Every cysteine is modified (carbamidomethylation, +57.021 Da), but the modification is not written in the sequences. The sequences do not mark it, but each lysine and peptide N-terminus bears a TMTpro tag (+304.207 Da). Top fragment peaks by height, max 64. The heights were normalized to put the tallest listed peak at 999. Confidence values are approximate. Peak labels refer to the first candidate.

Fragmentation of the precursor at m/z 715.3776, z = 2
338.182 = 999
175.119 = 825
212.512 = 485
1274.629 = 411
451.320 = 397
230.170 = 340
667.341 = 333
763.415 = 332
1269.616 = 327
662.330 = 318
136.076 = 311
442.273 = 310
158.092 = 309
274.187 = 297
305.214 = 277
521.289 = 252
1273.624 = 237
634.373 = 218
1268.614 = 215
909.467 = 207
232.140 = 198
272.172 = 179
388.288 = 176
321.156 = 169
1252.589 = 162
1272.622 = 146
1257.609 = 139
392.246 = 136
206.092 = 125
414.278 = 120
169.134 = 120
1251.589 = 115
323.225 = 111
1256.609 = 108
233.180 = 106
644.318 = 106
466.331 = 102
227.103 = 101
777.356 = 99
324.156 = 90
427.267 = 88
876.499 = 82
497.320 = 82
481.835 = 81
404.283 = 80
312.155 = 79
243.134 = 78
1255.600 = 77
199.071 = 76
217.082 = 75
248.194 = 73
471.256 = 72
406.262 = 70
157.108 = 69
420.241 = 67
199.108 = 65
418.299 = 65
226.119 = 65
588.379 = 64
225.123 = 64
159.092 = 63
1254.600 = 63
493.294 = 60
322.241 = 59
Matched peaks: 175.119 = y1 +R, 338.182 = y2 +Y, 667.341 = y5 +LSE, 909.467 = y7 +IE, 392.246 = b1 +S, 521.289 = b2 +E, 634.373 = b3 +I, 763.415 = b4 +E, 876.499 = b5 +L, 157.108 = y1-H2O, 158.092 = y1-NH3, 321.156 = y2-NH3, 493.294 = a2, 136.076 = immonium Y, 305.214 = cleaved tag
Best match: SEIELSEYR [0.99]
Mods: only the fixed ones
Monoisotopic mass: 1428.7421 Da
Precursor mass error: -1.0 ppm
Bonds covered: 7 of 8
From protein: Unc-79 homolog, NALCN channel complex subunit (Unc79, A0A8I5ZNV0)
Protein positions: 1540-1548
Taxon: Rattus norvegicus

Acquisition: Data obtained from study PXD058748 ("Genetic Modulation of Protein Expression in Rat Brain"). Taxon: Rattus norvegicus. The sample: material: whole brain. Proteins were proteolysed with trypsin. Fragment spectra were generated by HCD and measured on Orbitrap Fusion.